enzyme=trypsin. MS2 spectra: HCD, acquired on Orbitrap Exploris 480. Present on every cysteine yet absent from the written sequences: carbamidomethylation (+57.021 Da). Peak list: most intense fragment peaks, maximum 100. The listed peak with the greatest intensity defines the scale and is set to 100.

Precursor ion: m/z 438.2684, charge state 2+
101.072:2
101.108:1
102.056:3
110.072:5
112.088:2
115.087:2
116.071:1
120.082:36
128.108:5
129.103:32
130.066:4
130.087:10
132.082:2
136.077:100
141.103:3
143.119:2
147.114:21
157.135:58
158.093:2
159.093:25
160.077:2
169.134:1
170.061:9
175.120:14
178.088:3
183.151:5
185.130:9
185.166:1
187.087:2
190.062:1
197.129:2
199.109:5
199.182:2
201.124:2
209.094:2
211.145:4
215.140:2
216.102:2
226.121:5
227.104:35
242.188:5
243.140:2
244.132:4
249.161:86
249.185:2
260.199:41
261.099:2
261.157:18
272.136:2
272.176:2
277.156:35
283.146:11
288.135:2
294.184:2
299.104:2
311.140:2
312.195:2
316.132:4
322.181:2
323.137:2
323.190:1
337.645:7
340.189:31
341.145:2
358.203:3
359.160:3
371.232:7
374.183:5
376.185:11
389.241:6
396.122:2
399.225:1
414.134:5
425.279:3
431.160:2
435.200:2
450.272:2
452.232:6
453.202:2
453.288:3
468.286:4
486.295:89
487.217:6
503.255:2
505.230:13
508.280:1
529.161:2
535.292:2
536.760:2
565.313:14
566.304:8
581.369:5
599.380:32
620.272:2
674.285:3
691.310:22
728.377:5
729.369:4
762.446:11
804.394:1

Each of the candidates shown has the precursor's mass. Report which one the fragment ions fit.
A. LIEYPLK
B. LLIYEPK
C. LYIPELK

C, peptide LYIPELK. Counting the matched b and y ions gives 3 for A, 2 for B and 7 for C.

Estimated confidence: 0.99
Assigned peaks: 101.11 -> immonium K; 102.06 -> immonium E; 129.10 -> y1-H2O; 130.09 -> y1-NH3; 136.08 -> immonium Y; 147.11 -> y1; 183.15 -> IP-CO internal; 199.11 -> PE-CO internal; 209.09 -> PE-H2O internal; 211.15 -> IP internal; 227.10 -> PE internal; 242.19 -> y2-H2O; 249.16 -> a2; 260.20 -> y2; 277.16 -> b2; 322.18 -> IPE-H2O internal; 340.19 -> IPE internal; 371.23 -> y3-H2O; 389.24 -> y3; 468.29 -> y4-H2O; 486.30 -> y4; 503.26 -> YIPE internal; 581.37 -> y5-H2O; 599.38 -> y5; 762.45 -> y6